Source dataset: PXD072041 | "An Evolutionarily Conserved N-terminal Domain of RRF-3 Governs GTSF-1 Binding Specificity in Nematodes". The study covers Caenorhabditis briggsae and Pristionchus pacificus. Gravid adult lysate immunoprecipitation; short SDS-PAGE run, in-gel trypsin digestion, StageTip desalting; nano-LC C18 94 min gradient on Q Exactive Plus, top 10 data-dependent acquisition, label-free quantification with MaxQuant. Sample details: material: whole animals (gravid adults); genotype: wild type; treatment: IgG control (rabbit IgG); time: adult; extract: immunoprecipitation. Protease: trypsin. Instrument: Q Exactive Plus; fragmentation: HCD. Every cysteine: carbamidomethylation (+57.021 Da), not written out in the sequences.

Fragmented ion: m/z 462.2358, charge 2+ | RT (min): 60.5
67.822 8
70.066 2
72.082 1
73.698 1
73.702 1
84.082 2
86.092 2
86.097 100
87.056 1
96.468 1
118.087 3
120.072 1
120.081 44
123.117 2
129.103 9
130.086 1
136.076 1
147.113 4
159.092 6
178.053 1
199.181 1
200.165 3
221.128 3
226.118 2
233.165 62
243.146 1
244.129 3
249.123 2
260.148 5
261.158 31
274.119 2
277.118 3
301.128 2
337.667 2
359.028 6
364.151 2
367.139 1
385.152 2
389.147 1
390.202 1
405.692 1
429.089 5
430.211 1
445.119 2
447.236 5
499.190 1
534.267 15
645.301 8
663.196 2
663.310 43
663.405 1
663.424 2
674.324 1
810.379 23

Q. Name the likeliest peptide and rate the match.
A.
- LFESWNK | firm

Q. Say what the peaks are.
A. 84.082 K-NH3 immonium; 86.097 L/I immonium; 87.056 N immonium; 120.081 F immonium; 129.103 y1-H2O; 130.086 y1-NH3; 147.113 y1; 159.092 W immonium; 233.165 a2; 243.146 b2-H2O; 244.129 y2-NH3; 249.123 int. FE-CO; 261.158 b2; 274.119 int. SW; 277.118 int. FE; 301.128 int. WN; 364.151 int. FES; 390.202 b3; 405.692 y6^2+; 430.211 y3-NH3; 447.236 y3; 534.267 y4; 645.301 b5-H2O; 663.310 b5; 810.379 y6